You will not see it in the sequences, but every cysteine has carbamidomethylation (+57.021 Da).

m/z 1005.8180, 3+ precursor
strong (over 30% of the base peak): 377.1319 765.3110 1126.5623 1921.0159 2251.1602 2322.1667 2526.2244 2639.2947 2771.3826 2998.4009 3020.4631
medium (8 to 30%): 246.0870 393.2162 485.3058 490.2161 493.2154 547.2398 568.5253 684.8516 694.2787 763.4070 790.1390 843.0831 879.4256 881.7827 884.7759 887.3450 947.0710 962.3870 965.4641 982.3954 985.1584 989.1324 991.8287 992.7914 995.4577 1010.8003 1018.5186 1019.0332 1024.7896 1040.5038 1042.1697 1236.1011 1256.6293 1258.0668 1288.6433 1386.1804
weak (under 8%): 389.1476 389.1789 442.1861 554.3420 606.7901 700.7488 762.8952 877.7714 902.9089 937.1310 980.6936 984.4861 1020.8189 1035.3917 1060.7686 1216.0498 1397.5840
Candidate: NMMLGM[+15.9949]ASQDPSLVGVRPNGQDDTPQLK, fairly confident
Modifications: oxidation on M6
Elemental formula: C124H207N37O44S3
Monoisotopic mass: 3014.4260 Da
Bonds covered: 12 of 27
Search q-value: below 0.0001
Ions assigned: {"246.09": "b2", "377.13": "b3", "485.31": "y4", "490.22": "b4", "547.24": "b5", "606.79": "y11++", "684.85": "y12++", "694.28": "b6", "762.90": "y14++", "765.31": "b7", "962.39": "b9-H2O", "984.49": "precursor-CH4SO+++", "1018.52": "y19++", "1921.02": "y18", "2251.16": "y21", "2322.17": "y22", "2526.22": "y24", "2639.29": "y25"}

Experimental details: Taxonomy: Caulobacter vibrioides NA1000. Experimental condition: strain: NA1000; material: whole cells. enzyme=trypsin. Instrument: timsTOF Pro.